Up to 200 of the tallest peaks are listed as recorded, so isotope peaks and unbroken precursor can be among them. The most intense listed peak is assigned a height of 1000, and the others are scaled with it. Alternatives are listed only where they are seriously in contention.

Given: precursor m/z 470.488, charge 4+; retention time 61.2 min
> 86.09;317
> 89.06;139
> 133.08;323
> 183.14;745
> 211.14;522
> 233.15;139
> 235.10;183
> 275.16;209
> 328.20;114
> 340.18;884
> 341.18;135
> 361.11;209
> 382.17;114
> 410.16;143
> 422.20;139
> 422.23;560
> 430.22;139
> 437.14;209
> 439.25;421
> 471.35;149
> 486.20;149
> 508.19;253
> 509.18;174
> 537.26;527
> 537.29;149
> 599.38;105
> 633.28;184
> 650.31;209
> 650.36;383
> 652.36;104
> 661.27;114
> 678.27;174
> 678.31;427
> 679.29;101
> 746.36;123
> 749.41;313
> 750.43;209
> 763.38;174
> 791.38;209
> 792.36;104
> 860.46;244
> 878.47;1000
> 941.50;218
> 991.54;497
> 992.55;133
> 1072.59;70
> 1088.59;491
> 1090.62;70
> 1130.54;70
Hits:
1. AC(cam)EFLGIPLEVLDFQK, probability 0.99
Molecular formula: C87H135N19O25S | Intensity explained: 37% | Protein: tRNA-specific 2-thiouridylase MnmA (mnmA, O25893) | Order not shown by the fragments: A1-E3, L5-I7, D13-K16
Ion assignments:
537.26,y4
650.36,y5
749.41,y6
878.47,y7
991.54,y8
1088.59,y9
361.11,b3
508.19,b4
791.38,b7
1130.54,b10
860.46,y7-H2O
763.38,a7
437.14,internal C(cam)EF
992.55,y8 M+1

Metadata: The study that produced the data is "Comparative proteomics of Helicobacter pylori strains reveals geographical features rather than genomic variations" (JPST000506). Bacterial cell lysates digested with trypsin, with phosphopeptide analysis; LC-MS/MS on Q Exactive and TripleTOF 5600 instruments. Sample details: organism: Helicobacter pylori. The digestion used trypsin.